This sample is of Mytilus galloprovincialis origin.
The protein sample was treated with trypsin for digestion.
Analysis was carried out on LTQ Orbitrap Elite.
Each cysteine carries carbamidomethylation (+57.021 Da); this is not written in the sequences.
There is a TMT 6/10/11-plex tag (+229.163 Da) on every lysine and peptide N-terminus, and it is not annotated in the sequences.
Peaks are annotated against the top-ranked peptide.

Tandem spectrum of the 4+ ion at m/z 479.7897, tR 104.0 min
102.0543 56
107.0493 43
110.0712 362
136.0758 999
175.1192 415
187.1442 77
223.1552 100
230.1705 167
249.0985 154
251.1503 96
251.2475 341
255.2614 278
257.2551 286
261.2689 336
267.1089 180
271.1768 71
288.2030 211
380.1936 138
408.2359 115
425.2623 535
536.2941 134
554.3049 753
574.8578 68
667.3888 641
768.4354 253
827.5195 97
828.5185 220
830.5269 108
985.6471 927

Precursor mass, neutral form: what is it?
The value is 1915.130 Da, the product of (m/z − 1.00728) and 4.

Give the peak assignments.
102.0543 = imm E, 110.0712 = imm H, 136.0758 = imm Y, 175.1192 = y(1), 223.1552 = internal-HI-CO, 230.1705 = tag ion, 249.0985 = internal-EH-H2O, 251.1503 = internal-HI, 267.1089 = internal-EH, 271.1768 = y(2)-NH3, 288.2030 = y(2), 380.1936 = internal-LEH, 408.2359 = y(3)-NH3, 425.2623 = y(3), 536.2941 = y(4)-H2O, 554.3049 = y(4), 574.8578 = b(6)++, 667.3888 = y(5), 768.4354 = y(6), 985.6471 = b(5)

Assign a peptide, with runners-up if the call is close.
1. KVIADYTLEHIR, 99%